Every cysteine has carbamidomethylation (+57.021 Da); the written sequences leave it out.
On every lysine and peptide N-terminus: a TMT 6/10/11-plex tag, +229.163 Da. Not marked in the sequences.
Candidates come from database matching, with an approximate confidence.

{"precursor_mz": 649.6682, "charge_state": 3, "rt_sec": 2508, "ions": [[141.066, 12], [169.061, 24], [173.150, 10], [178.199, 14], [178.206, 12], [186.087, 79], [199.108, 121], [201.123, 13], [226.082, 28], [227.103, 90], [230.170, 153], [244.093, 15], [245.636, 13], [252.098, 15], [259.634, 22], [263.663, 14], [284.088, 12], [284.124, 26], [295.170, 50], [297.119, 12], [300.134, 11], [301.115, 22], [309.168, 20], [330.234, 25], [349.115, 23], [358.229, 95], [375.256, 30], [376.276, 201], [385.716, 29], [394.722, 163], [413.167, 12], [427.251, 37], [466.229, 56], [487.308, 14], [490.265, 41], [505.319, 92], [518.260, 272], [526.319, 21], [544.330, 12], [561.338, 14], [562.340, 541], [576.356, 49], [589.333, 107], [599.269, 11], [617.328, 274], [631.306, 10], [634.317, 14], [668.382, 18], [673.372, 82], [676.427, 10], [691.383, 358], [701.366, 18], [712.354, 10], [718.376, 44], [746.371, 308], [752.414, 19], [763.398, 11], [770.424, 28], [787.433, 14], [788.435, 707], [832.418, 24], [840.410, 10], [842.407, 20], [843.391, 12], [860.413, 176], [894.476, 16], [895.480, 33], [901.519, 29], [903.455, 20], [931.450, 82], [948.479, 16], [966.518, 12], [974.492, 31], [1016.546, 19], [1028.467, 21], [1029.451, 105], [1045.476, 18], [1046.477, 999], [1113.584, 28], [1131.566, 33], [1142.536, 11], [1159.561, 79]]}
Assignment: QCVENADLPEGEK
P(correct): 99%
Theoretical neutral mass: 1945.9821 Da; Precursor error: +0.4 ppm; Share of listed intensity explained: 88%; Cleavages seen: 12 of 12; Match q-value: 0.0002; Source protein: 26S proteasome non-ATPase regulatory subunit 1 (Psmd1, Q3TXS7); Residues: 111-123; Taxon: Mus musculus; Order not shown by the fragments: none
Identified fragments: {"186.087": "int NA", "199.108": "int PE-CO", "226.082": "int EN-H2O", "227.103": "int PE", "230.170": "whole tag", "244.093": "int EN", "284.124": "int PEG", "301.115": "int NAD", "330.234": "a1+", "358.229": "b1+", "376.276": "y1+", "385.716": "y5-H2O++", "394.722": "y5++", "413.167": "int PEGE", "487.308": "y2-H2O+", "490.265": "a2+", "505.319": "y2+", "518.260": "b2+", "544.330": "y3-H2O+", "562.340": "y3+", "589.333": "a3+", "617.328": "b3+", "673.372": "y4-H2O+", "691.383": "y4+", "718.376": "a4+", "746.371": "b4+", "770.424": "y5-H2O+", "788.435": "y5+", "832.418": "a5+", "842.407": "b5-H2O+", "843.391": "b5-NH3+", "860.413": "b5+", "901.519": "y6+", "903.455": "a6+", "931.450": "b6+", "1016.546": "y7+", "1028.467": "b7-H2O+", "1029.451": "b7-NH3+", "1046.477": "b7+", "1131.566": "a8+", "1142.536": "b8-NH3+", "1159.561": "b8+"}

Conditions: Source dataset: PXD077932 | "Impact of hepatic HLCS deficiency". Sample species: Mus musculus. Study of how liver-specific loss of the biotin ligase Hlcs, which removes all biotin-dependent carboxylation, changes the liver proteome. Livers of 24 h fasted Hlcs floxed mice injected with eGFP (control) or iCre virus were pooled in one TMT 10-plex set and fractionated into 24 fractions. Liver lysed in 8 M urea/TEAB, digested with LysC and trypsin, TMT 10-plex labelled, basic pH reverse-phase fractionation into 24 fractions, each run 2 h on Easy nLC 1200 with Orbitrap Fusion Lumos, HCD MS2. Experimental condition: run type: fraction series; material: liver; genotype: Hlcs floxed; time: 24 h fasted; tmt mix: eGFP-injected control and iCre-injected Hlcs liver knockout; fraction: 10. Proteins were subjected to digestion with trypsin. Instrument: Orbitrap Fusion Lumos (fragmentation by HCD).